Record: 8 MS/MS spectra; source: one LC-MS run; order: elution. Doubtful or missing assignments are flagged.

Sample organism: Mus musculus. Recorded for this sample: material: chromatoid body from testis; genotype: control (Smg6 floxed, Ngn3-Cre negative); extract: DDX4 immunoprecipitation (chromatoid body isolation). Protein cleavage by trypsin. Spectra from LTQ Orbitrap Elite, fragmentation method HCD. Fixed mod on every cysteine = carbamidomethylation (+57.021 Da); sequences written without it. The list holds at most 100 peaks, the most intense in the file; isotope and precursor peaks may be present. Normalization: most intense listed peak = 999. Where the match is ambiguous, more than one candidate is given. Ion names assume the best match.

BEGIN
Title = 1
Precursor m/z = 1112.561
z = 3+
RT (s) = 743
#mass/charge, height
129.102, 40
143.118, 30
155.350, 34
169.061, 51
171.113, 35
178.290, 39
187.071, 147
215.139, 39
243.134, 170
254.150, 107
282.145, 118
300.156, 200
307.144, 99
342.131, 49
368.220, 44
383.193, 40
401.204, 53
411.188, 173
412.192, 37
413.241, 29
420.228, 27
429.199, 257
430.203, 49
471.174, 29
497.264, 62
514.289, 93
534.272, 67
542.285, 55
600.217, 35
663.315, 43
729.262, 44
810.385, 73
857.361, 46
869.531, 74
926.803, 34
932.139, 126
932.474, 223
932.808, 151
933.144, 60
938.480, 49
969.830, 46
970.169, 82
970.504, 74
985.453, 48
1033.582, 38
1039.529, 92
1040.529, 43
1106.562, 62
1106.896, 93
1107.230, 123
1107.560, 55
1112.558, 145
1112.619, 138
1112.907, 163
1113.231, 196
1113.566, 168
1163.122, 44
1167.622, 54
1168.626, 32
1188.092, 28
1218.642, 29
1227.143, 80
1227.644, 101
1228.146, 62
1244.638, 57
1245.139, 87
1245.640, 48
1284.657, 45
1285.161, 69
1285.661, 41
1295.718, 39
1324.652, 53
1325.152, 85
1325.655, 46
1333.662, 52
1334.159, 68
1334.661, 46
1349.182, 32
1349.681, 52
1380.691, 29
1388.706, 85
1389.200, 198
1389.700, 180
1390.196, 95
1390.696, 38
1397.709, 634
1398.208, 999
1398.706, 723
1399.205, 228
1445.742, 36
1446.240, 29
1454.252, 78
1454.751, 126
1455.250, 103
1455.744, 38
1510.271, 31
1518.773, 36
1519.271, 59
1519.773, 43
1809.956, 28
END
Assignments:
1397.709,y25^2+
1454.252,y26^2+ +I
1518.773,y27^2+ +E
187.071,b2 +N(+0.98)A
300.156,b3 +L
429.199,b4 +E
542.285,b5 +I
1167.622,b22^2+
129.102,y1-H2O
985.453,y8-NH3
1388.706,y25-H2O^2+
1389.200,y25-NH3^2+
1445.742,y26-NH3^2+
169.061,b2-H2O
282.145,b3-H2O
411.188,b4-H2O
1295.718,b12-H2O
401.204,a4
514.289,a5
1106.562,parent-H2O^3+
1112.558,parent^3+
215.139,internal-LE-CO
243.134,internal-LE
412.192,b4-H2O isotope
430.203,b4 isotope
1106.896,parent-H2O^3+ isotope
1107.230,parent-H2O^3+ 2nd isotope
1107.560,parent-H2O^3+ 3rd isotope
1389.700,y25-NH3^2+ isotope
1390.196,y25-NH3^2+ 2nd isotope
1390.696,y25-NH3^2+ 3rd isotope
1398.208,y25^2+ isotope
1398.706,y25^2+ 2nd isotope
1399.205,y25^2+ 3rd isotope
1446.240,y26-NH3^2+ isotope
1454.751,y26^2+ isotope
1455.250,y26^2+ 2nd isotope
1455.744,y26^2+ 3rd isotope
1519.271,y27^2+ isotope
1519.773,y27^2+ 2nd isotope
Best match: N(+0.98)ALEIVMKSIVNLDSPMVSPPPDYPGEFFK - 0.40

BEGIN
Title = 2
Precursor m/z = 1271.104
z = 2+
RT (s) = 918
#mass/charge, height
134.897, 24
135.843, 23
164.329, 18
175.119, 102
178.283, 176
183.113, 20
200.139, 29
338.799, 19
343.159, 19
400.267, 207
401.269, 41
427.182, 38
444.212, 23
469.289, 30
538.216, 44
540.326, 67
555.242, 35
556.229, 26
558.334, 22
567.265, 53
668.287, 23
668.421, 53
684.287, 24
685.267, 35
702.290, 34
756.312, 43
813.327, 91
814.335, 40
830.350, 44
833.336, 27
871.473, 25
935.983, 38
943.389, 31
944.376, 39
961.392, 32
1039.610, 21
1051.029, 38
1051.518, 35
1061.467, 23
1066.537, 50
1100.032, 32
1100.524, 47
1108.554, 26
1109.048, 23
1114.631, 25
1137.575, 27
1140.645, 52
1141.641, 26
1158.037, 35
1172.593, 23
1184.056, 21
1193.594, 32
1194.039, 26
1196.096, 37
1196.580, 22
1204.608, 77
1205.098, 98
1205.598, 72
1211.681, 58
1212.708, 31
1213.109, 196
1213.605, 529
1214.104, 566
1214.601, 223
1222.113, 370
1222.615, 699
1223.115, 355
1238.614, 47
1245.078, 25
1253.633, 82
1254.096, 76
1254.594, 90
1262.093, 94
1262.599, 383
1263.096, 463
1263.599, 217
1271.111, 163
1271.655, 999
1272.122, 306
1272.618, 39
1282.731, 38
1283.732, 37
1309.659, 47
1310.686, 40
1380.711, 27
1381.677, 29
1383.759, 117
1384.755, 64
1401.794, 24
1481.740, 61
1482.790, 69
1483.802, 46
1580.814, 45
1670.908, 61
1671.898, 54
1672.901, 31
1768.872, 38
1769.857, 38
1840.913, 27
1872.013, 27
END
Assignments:
175.119,y1 +R
400.267,y3 +PK
567.265,y4 +S(+79.97)
1066.537,y9
1137.575,y10 +A
1238.614,y11 +T
1309.659,y12 +A
1380.711,y13 +A
1481.740,y14 +T
1580.814,y15 +V
1768.872,y17 +GM
1100.032,y21^2+
343.159,b3 +QVD
444.212,b4 +T
702.290,b6 +EE
830.350,b8 +AG
961.392,b9 +M
1184.056,b23^2+
469.289,y4-H3PO4
540.326,y5-H3PO4
668.421,y6-H3PO4
1039.610,y10-H3PO4
1140.645,y11-H3PO4
1211.681,y12-H3PO4
1282.731,y13-H3PO4
1383.759,y14-H3PO4
1670.908,y17-H3PO4
871.473,y18-H3PO4^2+
935.983,y19-H3PO4^2+
1051.029,y21-H3PO4^2+
1108.554,y22-H3PO4^2+
427.182,b4-NH3
555.242,b5-H2O
556.229,b5-NH3
684.287,b6-H2O
685.267,b6-NH3
756.312,b7-NH3
813.327,b8-NH3
943.389,b9-H2O
944.376,b9-NH3
200.139,a2
1222.113,parent-H3PO4^2+
1262.093,parent-H2O^2+
1262.599,parent-NH3^2+
401.269,y3 isotope
814.335,b8-NH3 isotope
1100.524,y21^2+ isotope
1109.048,y22-H3PO4^2+ isotope
1141.641,y11-H3PO4 isotope
1222.615,parent-H3PO4^2+ isotope
1223.115,parent-H3PO4^2+ 2nd isotope
1263.096,parent-NH3^2+ isotope
1263.599,parent-NH3^2+ 2nd isotope
1283.732,y13-H3PO4 isotope
1384.755,y14-H3PO4 isotope
1671.898,y17-H3PO4 isotope
1672.901,y17-H3PO4 2nd isotope
Best match: QVDTEEAGMVTAATASNVKAS(+79.97)PKR - 0.98
Mods: phosphorylation on S21; Molecular formula: C101H174N31O41PS; Calculated monoisotopic mass: 2540.1942 Da; Protein match: PC4 and SFRS1-interacting protein (Psip1, Q99JF8); Location: 156-179

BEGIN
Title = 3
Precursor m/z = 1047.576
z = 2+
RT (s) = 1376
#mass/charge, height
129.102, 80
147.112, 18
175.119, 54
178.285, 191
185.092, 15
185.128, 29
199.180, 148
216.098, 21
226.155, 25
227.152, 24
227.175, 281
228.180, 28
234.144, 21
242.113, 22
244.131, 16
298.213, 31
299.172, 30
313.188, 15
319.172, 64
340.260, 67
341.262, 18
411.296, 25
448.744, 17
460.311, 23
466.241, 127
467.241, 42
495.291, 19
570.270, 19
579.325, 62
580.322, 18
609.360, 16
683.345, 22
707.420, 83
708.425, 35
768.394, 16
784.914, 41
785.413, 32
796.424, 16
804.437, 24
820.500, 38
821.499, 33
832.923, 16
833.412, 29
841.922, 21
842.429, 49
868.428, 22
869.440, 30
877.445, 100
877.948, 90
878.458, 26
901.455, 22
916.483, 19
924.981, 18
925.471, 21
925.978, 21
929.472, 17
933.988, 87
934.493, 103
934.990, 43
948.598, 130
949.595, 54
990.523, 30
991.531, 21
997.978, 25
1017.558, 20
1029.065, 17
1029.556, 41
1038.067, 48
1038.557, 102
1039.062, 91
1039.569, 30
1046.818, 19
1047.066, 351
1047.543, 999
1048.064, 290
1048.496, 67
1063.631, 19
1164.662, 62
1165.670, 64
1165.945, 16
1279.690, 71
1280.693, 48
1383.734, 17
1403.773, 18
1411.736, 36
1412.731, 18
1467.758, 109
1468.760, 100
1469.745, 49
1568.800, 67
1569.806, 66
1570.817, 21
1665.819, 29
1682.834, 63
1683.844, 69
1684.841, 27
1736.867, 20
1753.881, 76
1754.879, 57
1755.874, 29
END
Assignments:
175.119,y1 +R
319.172,y3 +GS
466.241,y4 +F
579.325,y5 +I
707.420,y6 +K
820.500,y7 +I
948.598,y8 +K
1063.631,y9 +D
1164.662,y10 +T
1279.690,y11 +D
1467.758,y13 +GM
1568.800,y14 +T
784.914,y14^2+
1682.834,y15 +N
841.922,y15^2+
1753.881,y16 +A
877.445,y16^2+
933.988,y17^2+ +I
990.523,y18^2+ +L
227.175,b2 +IL
340.260,b3 +I
411.296,b4 +A
929.472,b9
916.483,b17^2+
1665.819,y15-NH3
832.923,y15-H2O^2+
833.412,y15-NH3^2+
1736.867,y16-NH3
868.428,y16-H2O^2+
924.981,y17-H2O^2+
925.471,y17-NH3^2+
609.360,b6-NH3
796.424,b8-H2O
199.180,a2
1038.067,parent-H2O^2+
1038.557,parent-NH3^2+
1047.066,parent^2+
185.128,internal-IA
216.098,internal-NT
244.131,internal-DK
298.213,internal-LIA
299.172,internal-IAN
228.180,b2 isotope
341.262,b3 isotope
467.241,y4 isotope
708.425,y6 isotope
785.413,y14^2+ isotope
821.499,y7 isotope
842.429,y15^2+ isotope
877.948,y16^2+ isotope
925.978,y17-NH3^2+ isotope
934.493,y17^2+ isotope
934.990,y17^2+ 2nd isotope
949.595,y8 isotope
1039.062,parent-NH3^2+ isotope
1039.569,parent-NH3^2+ 2nd isotope
1165.670,y10 isotope
1280.693,y11 isotope
1468.760,y13 isotope
1569.806,y14 isotope
1570.817,y14 2nd isotope
1683.844,y15 isotope
1684.841,y15 2nd isotope
1754.879,y16 isotope
1755.874,y16 2nd isotope
Best match: ILIANTGMDTDKIKIFGSR as its M+1 isotope - 0.99
Mods: none; Molecular formula: C92H157N25O28S; Calculated monoisotopic mass: 2092.1351 Da; Protein match: T-complex protein 1 subunit beta (Cct2, P80314); Location: 237-255

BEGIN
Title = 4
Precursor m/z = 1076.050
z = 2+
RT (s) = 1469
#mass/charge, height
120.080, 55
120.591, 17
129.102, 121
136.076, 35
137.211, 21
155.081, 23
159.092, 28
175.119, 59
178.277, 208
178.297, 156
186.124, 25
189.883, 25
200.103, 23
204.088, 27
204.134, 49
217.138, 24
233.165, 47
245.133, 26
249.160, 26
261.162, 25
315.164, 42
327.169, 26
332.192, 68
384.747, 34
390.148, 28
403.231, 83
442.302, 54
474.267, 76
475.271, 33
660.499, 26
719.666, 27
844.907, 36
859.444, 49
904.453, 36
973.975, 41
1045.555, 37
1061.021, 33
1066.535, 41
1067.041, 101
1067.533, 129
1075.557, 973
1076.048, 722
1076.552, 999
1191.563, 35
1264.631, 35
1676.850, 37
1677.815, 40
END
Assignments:
204.134,y2 +GK
332.192,y3 +Q
403.231,y4 +A
474.267,y5 +A
904.453,y9
859.444,y16^2+
261.162,b2 +FL
1676.850,b15
973.975,b18^2+ +AAQ
129.102,y1-H2O
186.124,y2-H2O
315.164,y3-NH3
233.165,a2
1066.535,parent-H2O^2+
1067.041,parent-NH3^2+
120.080,imm(F)
475.271,y5 isotope
Best match: FLGDEETVRKAMEAVAAQGK as its M+1 isotope - 0.90
Mods: none; Molecular formula: C92H152N26O31S; Calculated monoisotopic mass: 2149.0838 Da

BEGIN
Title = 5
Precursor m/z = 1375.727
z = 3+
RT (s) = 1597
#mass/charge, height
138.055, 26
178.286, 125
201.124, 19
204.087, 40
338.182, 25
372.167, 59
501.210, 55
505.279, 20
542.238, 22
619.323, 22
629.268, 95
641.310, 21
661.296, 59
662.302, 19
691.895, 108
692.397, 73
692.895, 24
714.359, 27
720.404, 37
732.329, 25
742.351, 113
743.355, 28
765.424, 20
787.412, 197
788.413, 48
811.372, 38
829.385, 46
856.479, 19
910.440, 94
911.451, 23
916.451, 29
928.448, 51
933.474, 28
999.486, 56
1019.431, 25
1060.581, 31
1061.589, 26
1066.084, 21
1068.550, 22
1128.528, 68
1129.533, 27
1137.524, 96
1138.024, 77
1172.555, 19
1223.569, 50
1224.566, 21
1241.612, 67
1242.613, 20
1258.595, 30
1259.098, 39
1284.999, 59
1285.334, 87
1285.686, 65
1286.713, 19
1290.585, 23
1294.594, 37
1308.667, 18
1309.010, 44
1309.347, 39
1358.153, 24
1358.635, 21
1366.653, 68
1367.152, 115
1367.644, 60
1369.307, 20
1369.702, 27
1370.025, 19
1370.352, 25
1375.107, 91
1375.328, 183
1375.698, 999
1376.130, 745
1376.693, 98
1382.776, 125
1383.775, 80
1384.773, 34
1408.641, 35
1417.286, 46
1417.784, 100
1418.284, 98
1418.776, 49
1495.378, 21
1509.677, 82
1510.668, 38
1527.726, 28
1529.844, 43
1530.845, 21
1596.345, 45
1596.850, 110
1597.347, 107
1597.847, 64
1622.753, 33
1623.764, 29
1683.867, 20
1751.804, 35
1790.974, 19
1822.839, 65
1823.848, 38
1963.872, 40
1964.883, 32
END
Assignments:
720.404,y6
1060.581,y9 +PKD
1382.776,y12 +PPK
691.895,y12^2+
1529.844,y13 +F
765.424,y13^2+
1417.286,y26^2+
1596.345,y29^2+ +PTC
201.124,b2 +TV
1290.585,b12
692.397,y12^2+ isotope
692.895,y12^2+ 2nd isotope
1061.589,y9 isotope
1383.775,y12 isotope
1384.773,y12 2nd isotope
1417.784,y26^2+ isotope
1418.284,y26^2+ 2nd isotope
1418.776,y26^2+ 3rd isotope
1530.845,y13 isotope
1596.850,y29^2+ isotope
1597.347,y29^2+ 2nd isotope
1597.847,y29^2+ 3rd isotope
Best match: TVAPSTCSKPTCPPPELLGGPSVFIFPPKPKDTLMISR as its M+2 isotope - 0.60

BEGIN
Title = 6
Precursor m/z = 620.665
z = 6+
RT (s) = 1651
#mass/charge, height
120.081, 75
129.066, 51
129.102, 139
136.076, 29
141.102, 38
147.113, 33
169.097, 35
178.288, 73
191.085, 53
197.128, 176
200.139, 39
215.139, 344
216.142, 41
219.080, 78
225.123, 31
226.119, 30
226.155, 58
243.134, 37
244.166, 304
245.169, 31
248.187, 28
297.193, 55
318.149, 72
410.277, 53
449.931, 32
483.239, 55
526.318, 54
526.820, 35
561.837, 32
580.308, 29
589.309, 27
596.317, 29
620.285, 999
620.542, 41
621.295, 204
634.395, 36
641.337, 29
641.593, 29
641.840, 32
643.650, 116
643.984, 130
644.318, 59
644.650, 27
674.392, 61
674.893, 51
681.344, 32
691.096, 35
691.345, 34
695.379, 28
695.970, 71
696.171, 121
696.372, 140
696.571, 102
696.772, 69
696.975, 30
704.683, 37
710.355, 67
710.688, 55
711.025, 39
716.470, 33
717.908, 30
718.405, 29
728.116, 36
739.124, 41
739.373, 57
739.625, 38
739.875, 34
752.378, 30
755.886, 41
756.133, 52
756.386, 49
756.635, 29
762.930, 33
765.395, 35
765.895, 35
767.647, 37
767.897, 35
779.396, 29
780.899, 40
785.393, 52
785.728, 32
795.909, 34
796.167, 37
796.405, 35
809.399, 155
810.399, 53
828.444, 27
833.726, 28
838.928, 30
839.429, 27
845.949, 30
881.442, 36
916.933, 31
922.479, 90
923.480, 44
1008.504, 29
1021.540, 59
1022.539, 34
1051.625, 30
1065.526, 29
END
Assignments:
147.113,y1 +K
244.166,y2 +P
716.470,y6
1051.625,y9 +PTH
526.318,y9^2+
561.837,y10^2+ +A
674.392,y12^2+ +PQ
449.931,y12^3+
717.908,y13^2+ +S
243.134,b2 +EI
129.102,y1-H2O
226.155,y2-H2O
225.123,b2-H2O
634.395,b6-H2O
785.393,b13-H2O^2+
215.139,a2
297.193,internal-PAK
410.277,internal-IPAK
596.317,internal-PTHFL
120.081,imm(F)
216.142,a2 isotope
245.169,y2 isotope
526.820,y9^2+ isotope
674.893,y12^2+ isotope
718.405,y13^2+ isotope
Best match: EIPAKIIFEDDRCLAFHDISPQAPTHFLVIPK as its M+1 isotope - 0.90
Mods: only the fixed ones; Molecular formula: C172H265N43O47S; Calculated monoisotopic mass: 3716.9389 Da; Protein match: Adenosine 5'-monophosphoramidase HINT1 (Hint1, P70349); Location: 26-57

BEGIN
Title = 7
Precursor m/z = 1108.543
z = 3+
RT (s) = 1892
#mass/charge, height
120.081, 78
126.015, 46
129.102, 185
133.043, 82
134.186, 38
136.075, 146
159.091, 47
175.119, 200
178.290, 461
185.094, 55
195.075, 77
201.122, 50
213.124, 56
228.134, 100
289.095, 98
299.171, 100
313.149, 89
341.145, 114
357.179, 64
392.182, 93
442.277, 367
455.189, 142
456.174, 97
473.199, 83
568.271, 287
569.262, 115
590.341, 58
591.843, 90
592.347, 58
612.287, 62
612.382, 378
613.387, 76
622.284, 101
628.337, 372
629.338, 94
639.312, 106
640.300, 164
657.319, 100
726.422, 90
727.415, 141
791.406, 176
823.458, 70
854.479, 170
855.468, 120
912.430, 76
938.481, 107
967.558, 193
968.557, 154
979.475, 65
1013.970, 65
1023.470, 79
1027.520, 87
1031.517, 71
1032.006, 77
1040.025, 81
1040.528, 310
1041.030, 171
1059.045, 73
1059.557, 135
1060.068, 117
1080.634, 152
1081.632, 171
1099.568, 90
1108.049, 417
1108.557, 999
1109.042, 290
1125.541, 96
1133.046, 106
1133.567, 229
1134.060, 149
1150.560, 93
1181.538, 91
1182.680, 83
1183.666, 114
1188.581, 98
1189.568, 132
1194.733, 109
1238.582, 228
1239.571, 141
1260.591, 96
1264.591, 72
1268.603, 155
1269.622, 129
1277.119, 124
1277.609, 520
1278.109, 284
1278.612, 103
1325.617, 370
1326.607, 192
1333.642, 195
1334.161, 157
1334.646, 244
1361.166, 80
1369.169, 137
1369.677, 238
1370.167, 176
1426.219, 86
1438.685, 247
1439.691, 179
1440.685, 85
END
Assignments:
175.119,y1 +R
442.277,y4 +PAV
612.382,y6 +GL
727.415,y7 +N(+0.98)
855.468,y8 +Q
1081.632,y10 +LL
1194.733,y11 +L
823.458,y15^2+
938.481,y17^2+ +DD
1040.528,y19^2+ +GF
1133.567,y20^2+ +W
1277.609,y22^2+ +CQ
1334.161,y23^2+ +I
1426.219,y25^2+ +LA
473.199,b5
657.319,b7 +LA
1031.517,y19-H2O^2+
1032.006,y19-NH3^2+
1188.581,y21-H2O^2+
1268.603,y22-H2O^2+
1361.166,y24-NH3^2+
341.145,b4-H2O
455.189,b5-H2O
456.174,b5-NH3
568.271,b6-H2O
569.262,b6-NH3
639.312,b7-H2O
640.300,b7-NH3
912.430,b9-H2O
228.134,internal-NL
289.095,internal-CQ
299.171,internal-ANL
357.179,internal-LQN(+0.98)
120.081,imm(F)
133.043,imm(C(cam))
159.091,imm(W)
613.387,y6 isotope
1041.030,y19^2+ isotope
1134.060,y20^2+ isotope
1278.109,y22^2+ isotope
1278.612,y22^2+ 2nd isotope
Best match: ETGANLAICQWGFDDEANHLLLQN(+0.98)GLPAVR - 0.50; else ETGANLAICQWGFDDEAN(+0.98)HLLLQNGLPAVR - 0.20; else ETGANLAICQWGFDDEANHLLLQ(+0.98)NGLPAVR - 0.05

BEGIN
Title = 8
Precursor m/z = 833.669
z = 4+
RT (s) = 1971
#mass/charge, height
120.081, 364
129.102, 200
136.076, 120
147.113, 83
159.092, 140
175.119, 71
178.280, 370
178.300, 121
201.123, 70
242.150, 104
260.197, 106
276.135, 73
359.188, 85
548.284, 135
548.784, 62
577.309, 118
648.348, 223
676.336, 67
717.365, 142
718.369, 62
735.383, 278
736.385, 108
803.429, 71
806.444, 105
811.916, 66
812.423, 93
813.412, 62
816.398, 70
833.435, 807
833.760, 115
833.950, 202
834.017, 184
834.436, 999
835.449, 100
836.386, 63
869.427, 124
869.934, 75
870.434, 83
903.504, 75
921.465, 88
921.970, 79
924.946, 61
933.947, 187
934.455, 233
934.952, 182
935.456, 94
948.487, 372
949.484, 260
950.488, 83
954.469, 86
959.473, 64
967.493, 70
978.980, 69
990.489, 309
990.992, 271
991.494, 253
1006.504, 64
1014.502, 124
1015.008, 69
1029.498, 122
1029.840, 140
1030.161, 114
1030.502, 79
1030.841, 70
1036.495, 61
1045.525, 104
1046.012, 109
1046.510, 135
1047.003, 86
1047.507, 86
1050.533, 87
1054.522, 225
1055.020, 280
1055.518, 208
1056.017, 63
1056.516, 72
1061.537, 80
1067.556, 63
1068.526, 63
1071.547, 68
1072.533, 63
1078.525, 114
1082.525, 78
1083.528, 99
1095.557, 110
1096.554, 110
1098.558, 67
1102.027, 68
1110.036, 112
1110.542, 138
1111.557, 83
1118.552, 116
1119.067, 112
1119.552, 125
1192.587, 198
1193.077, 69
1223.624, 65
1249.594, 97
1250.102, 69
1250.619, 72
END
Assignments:
147.113,y1 +K
260.197,y2 +I
967.493,y8
1082.525,y9 +D
811.916,y14^2+
869.427,y15^2+ +D
933.947,y16^2+ +E
990.489,y17^2+ +L
1054.522,y18^2+ +Q
1118.552,y19^2+ +Q
577.309,b5
648.348,b6 +A
735.383,b7 +S
948.487,b9 +VN
1095.557,b10 +F
548.284,b10^2+
1223.624,b11 +Q
676.336,b12^2+ +Q
1068.526,b19^2+
129.102,y1-H2O
924.946,y16-H2O^2+
1045.525,y18-H2O^2+
1046.012,y18-NH3^2+
1110.036,y19-NH3^2+
717.365,b7-H2O
359.188,b7-H2O^2+
1078.525,b10-NH3
201.123,internal-SL
242.150,internal-QL
276.135,internal-FQ
120.081,imm(F)
136.076,imm(Y)
548.784,b10^2+ isotope
718.369,b7-H2O isotope
736.385,b7 isotope
812.423,y14^2+ isotope
869.934,y15^2+ isotope
870.434,y15^2+ 2nd isotope
934.455,y16^2+ isotope
934.952,y16^2+ 2nd isotope
935.456,y16^2+ 3rd isotope
949.484,b9 isotope
950.488,b9 2nd isotope
990.992,y17^2+ isotope
991.494,y17^2+ 2nd isotope
1046.510,y18-NH3^2+ isotope
1055.020,y18^2+ isotope
1055.518,y18^2+ 2nd isotope
1056.017,y18^2+ 3rd isotope
1083.528,y9 isotope
1096.554,b10 isotope
1110.542,y19-NH3^2+ isotope
Best match: RSLGYASVNFQQLEDAERALDTMNFDVIK as its M+1 isotope - 0.99
Mods: none; Molecular formula: C145H228N40O48S; Calculated monoisotopic mass: 3329.6350 Da; Protein match: Polyadenylate-binding protein (Pabpc6, Q9D4E6); Location: 50-78